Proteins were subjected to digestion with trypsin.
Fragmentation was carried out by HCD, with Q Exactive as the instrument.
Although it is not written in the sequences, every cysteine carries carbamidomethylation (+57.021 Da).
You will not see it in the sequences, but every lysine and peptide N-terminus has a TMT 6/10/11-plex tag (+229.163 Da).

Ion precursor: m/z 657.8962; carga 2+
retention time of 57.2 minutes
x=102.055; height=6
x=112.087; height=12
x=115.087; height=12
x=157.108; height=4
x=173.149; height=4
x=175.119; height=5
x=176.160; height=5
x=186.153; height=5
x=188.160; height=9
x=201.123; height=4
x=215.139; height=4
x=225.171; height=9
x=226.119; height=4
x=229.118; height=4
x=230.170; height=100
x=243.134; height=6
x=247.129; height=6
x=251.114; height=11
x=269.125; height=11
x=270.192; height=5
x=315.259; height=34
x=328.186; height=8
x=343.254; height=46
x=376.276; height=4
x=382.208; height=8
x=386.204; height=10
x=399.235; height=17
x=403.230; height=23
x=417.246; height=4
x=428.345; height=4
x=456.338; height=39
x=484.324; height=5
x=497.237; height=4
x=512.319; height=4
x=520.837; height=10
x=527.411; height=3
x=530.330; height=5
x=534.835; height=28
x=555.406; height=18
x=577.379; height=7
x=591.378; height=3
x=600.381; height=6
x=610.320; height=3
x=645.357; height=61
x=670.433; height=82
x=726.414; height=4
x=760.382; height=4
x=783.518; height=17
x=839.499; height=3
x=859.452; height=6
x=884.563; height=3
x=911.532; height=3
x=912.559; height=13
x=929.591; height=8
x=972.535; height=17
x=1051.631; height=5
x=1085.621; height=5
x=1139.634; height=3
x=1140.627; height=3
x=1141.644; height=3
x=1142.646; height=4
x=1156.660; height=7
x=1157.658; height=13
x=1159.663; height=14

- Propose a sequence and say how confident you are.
  ILVDLERLD (prob. 0.99)

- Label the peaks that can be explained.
  247.129 → y2
403.230 → y3
645.357 → y5
760.382 → y6
859.452 → y7
972.535 → y8
343.254 → b1
456.338 → b2
555.406 → b3
670.433 → b4
783.518 → b5
912.559 → b6
534.835 → b7++
591.378 → b8++
229.118 → y2-H2O
386.204 → y3-NH3
1051.631 → b7-NH3
315.259 → a1
428.345 → a2
527.411 → a3
884.563 → a6
215.139 → int(LE-CO)
243.134 → int(LE)
270.192 → int(RL)
328.186 → int(LVD)
399.235 → int(LER)
512.319 → int(LERL)
102.055 → E immonium
112.087 → R-NH3 immonium
230.170 → tag ion

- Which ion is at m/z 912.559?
  m/z 912.559 is identified as b6, representing the first 6 residues (ILVDLE), charge 1+.

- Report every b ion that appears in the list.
  b1, b2, b3, b4, b5, b6, b7 and b8.